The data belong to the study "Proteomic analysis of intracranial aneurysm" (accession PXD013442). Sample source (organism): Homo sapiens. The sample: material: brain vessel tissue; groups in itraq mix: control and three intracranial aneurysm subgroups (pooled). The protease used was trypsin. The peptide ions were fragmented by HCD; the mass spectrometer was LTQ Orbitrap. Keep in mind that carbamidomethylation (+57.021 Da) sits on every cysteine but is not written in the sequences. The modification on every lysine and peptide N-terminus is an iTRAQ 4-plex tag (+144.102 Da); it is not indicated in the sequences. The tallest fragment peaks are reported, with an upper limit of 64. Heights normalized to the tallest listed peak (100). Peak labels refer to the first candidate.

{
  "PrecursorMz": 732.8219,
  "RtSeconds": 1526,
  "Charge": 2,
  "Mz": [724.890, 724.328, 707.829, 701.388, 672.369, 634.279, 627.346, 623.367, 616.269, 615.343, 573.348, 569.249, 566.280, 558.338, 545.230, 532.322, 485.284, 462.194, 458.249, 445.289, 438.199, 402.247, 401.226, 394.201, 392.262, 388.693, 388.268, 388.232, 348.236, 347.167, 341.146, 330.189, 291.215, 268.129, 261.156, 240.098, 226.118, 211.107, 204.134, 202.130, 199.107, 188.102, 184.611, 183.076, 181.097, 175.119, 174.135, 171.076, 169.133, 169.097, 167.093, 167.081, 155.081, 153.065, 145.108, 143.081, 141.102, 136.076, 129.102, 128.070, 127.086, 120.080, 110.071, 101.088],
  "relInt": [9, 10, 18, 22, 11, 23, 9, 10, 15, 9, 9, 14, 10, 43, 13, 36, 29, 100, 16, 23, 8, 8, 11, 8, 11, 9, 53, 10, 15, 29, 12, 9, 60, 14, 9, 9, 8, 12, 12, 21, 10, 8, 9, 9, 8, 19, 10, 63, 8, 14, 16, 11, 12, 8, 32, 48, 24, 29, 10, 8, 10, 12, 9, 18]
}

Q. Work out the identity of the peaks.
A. y1 at 175.119, y4 at 569.249, b2 at 347.167, b3 at 462.194, b5 at 634.279, b4-H2O at 545.230, b5-H2O at 616.269, imm. Y at 136.076, tag ion at 145.108

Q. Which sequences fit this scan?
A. SDDTAVYYCAR [90%]

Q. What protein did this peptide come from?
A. Immunoglobulin heavy variable 1-2 (IGHV1-2, P23083), residues 107 to 117 (not unique: other genes encoding it, 1).